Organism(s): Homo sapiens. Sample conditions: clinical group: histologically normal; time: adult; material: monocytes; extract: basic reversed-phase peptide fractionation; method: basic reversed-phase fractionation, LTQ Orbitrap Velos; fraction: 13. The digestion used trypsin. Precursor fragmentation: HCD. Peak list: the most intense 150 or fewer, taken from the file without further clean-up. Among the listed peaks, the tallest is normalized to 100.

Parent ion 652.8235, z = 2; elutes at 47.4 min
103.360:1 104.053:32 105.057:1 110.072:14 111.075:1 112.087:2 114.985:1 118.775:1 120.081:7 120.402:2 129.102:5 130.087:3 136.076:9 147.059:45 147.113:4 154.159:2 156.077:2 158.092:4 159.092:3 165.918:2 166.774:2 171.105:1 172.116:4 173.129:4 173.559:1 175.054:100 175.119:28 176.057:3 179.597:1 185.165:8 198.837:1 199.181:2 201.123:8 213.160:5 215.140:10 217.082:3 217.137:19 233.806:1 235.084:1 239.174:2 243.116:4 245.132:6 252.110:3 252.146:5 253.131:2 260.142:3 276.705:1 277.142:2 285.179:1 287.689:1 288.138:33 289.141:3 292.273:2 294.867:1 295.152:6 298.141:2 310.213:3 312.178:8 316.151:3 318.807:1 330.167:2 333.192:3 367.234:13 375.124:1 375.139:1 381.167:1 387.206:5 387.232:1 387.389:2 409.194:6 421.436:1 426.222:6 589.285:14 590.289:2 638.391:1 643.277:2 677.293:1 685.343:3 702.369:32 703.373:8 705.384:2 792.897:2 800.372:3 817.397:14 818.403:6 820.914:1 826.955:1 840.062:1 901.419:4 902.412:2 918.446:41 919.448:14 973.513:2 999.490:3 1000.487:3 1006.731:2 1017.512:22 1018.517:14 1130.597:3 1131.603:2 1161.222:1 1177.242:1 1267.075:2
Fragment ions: 175.119 y1+, 312.178 y2+, 426.222 y3+, 589.285 y4+, 702.369 y5+, 817.397 y6+, 918.446 y7+, 1017.512 y8+, 1130.597 y9+, 175.054 b1+, 288.138 b2+, 387.206 b3+, 158.092 y1-NH3+, 295.152 y2-NH3+, 685.343 y5-NH3+, 800.372 y6-NH3+, 901.419 y7-NH3+, 147.059 a1+, 260.142 a2+, 173.129 VT-CO internal, 185.165 IV-CO internal, 201.123 VT internal, 213.160 IV internal, 217.082 TD internal, 252.110 NH internal, 298.141 VTD-H2O internal, 316.151 VTD internal, 330.167 TDI internal, 104.053 imm. M, 110.072 imm. H, 112.087 imm. R-NH3, 136.076 imm. Y, 105.057 imm. M isotope, 111.075 imm. H isotope, 176.057 b1+ isotope, 289.141 b2+ isotope, 590.289 y4+ isotope, 703.373 y5+ isotope, 818.403 y6+ isotope, 919.448 y7+ isotope, 1018.517 y8+ isotope, 1131.603 y9+ isotope
Candidates, best first: {"(+43.01)-MIVTDIYNHR": 0.99}
PTMs: carbamylation on the N-terminus; Elemental formula: C56H89N17O17S; Matched intensity: 76%; Observed mass: 1303.632 Da